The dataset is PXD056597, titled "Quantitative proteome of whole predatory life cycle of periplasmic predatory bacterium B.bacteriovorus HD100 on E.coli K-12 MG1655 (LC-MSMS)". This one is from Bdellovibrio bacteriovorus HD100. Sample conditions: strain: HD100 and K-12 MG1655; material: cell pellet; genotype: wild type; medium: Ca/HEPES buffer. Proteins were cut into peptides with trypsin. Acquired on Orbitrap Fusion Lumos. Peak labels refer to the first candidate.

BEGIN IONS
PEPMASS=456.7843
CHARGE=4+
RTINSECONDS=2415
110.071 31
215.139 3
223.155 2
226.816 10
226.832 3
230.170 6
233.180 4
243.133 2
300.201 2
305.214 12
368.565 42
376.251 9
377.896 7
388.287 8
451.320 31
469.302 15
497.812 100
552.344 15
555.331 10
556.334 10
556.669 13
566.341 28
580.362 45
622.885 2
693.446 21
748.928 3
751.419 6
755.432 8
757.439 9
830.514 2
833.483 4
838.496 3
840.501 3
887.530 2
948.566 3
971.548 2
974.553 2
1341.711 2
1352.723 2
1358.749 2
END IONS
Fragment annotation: 451.320 -> y(1) +K[TMTpro], 580.362 -> y(2) +E, 693.446 -> y(3) +L, 887.530 -> y(5) +GH, 376.251 -> b(1) +[TMTpro]-A, 469.302 -> b(3)²⁺ +EK[TMTpro], 497.812 -> b(4)²⁺ +G, 566.341 -> b(5)²⁺ +H, 377.896 -> b(5)³⁺, 622.885 -> b(6)²⁺ +L, 215.139 -> int LE-CO, 243.133 -> int LE, 110.071 -> imm. H, 305.214 -> tag ion
Top candidate: [TMTpro]-AEK[TMTpro]GHLEK[TMTpro], 99%
Modifications: a TMTpro tag on the N-terminus, a TMTpro tag on K3 and a TMTpro tag on K8; Molecular formula: C63[13C]21H141N15[15N]6O22; Protein match: Large ribosomal subunit protein uL3 (rplC, Q6MJ15); Location: 77-84; Species: Bdellovibrio bacteriovorus; Measured neutral mass: 1823.108 Da; Stretches of unproven order: E2-K3